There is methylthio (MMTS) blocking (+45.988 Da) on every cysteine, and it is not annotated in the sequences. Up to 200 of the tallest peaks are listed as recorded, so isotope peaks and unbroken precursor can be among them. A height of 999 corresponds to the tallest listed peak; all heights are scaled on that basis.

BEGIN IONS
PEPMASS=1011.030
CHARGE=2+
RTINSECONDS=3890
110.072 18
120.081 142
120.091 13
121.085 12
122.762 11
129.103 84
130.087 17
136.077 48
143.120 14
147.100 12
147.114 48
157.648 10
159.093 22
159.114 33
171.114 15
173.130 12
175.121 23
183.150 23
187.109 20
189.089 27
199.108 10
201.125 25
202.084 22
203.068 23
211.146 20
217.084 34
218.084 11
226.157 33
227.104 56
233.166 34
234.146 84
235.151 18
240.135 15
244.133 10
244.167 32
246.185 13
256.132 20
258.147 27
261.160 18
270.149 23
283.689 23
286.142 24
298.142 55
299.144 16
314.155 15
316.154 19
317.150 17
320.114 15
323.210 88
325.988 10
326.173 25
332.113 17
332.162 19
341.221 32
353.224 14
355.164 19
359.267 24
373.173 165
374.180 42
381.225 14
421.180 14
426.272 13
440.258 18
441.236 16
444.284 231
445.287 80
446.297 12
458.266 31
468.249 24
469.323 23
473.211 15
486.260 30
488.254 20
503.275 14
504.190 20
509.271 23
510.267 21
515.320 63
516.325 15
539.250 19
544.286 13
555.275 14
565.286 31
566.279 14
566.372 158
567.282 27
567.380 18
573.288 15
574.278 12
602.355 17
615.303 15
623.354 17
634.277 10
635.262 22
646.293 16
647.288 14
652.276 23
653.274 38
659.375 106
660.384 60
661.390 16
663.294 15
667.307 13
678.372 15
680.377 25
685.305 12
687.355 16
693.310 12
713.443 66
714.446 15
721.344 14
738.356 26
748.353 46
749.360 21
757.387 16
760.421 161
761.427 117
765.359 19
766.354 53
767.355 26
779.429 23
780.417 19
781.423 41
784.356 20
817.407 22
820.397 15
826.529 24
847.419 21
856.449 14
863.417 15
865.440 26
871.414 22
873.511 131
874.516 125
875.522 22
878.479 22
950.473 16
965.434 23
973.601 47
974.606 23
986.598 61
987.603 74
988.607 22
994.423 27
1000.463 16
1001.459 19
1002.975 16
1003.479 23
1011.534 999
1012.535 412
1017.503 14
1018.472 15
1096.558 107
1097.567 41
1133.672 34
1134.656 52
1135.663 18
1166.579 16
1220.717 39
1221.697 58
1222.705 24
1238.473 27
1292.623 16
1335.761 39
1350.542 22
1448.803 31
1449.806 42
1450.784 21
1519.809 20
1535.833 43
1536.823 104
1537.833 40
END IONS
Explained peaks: y1 +K = 147.114 | y2 +S = 234.146 | y4 +PI = 444.284 | y5 +A = 515.320 | y6 +S = 602.355 | y7 +G = 659.375 | y8 +T = 760.421 | y9 +I = 873.511 | y10 +I = 986.598 | y11 +F = 1133.672 | y12 +S = 1220.717 | y14 +NN = 1448.803 | y15 +S = 1535.833 | b2 +DS = 203.068 | b3 +L = 316.154 | b4 +G = 373.173 | b5 +L = 486.260 | b6 +S = 573.288 | y1-H2O = 129.103 | y1-NH3 = 130.087 | y4-H2O = 426.272 | b3-H2O = 298.142 | b4-H2O = 355.164 | b5-H2O = 468.249 | b6-H2O = 555.275 | b8-NH3 = 784.356 | b10-NH3 = 1018.472 | a5 = 458.266 | internal SLG-H2O = 240.135 | internal SAP = 256.132 | internal SLG = 258.147 | internal TGSA = 317.150 | imm(F) = 120.081 | imm(F) isotope = 121.085 | y2 isotope = 235.151 | b3-H2O isotope = 299.144 | b4 isotope = 374.180 | y4 isotope = 445.287 | y5 isotope = 516.325 | y7 isotope = 660.384 | y7 2nd isotope = 661.390 | y8 isotope = 761.427 | y9 isotope = 874.516 | y9 2nd isotope = 875.522 | y10 isotope = 987.603 | y10 2nd isotope = 988.607 | y14 isotope = 1449.806
Proposed sequence: DSLGLSNNSFIITGSAPISK, probability 0.99
Modifications: none
Intensity explained: 35%
Cleavages seen: 16 of 19
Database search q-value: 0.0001
From protein: Long-chain-fatty-acid--CoA ligase 2 (FAA2, P39518)
Protein positions: 454-473
Protein's organism: Saccharomyces cerevisiae

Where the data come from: Derived from Saccharomyces cerevisiae. Sample conditions: material: mitochondria; method: Orbitrap Exploris 480, DDA positive mode. Protein cleavage by trypsin.